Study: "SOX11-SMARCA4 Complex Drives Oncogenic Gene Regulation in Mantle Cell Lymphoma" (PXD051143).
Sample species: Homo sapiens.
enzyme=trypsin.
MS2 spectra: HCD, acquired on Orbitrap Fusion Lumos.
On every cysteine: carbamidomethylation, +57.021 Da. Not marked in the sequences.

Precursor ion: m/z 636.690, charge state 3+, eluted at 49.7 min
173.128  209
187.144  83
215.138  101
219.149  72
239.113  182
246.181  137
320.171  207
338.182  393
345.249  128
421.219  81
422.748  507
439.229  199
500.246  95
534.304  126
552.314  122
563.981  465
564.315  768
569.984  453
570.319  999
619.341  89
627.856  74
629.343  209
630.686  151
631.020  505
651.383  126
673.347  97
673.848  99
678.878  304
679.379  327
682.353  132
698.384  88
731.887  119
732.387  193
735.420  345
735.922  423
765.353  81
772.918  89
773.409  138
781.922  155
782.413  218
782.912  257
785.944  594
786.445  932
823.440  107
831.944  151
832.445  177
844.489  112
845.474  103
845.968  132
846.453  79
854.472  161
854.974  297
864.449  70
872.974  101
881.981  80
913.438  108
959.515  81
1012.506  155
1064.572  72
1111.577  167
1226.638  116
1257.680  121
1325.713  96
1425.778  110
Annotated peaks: {"y2 +VK": 246.181, "y3 +V": 345.249, "y3²⁺": 173.128, "y7": 844.489, "y7²⁺": 422.748, "y8 +D": 959.515, "y11 +GQL": 1257.680, "y11²⁺": 629.343, "y12²⁺ +V": 678.878, "y13²⁺ +L": 735.420, "y14²⁺ +T": 785.944, "y15²⁺ +H": 854.472, "y15³⁺": 569.984, "b3 +SLH": 338.182, "b4 +T": 439.229, "b5 +L": 552.314, "b6 +V": 651.383, "b10": 1064.572, "b14²⁺": 782.413, "b15²⁺ +V": 831.944, "y15-H2O²⁺": 845.474, "b3-H2O": 320.171, "b4-H2O": 421.219, "b5-H2O": 534.304, "b14-H2O²⁺": 773.409, "precursor-H2O³⁺": 630.686, "precursor-NH3³⁺": 631.020, "TL-CO internal": 187.144, "TL internal": 215.138, "HT internal": 239.113, "DLRD internal": 500.246, "y12²⁺+i": 679.379, "y13²⁺+i": 735.922, "b14²⁺+i": 782.912, "y14²⁺+i": 786.445, "b15²⁺+i": 832.445, "y15²⁺+i": 854.974}
Top hit: SLHTLVGQLDLRDDVVK
Match probability: 99%
Next best: none in contention
Mods: none
Monoisotopic mass: 1907.0476 Da
Intensity explained: 65%
Protein: MAP3K12-binding inhibitory protein 1 (MBIP, Q9NS73)
Residues: 36-52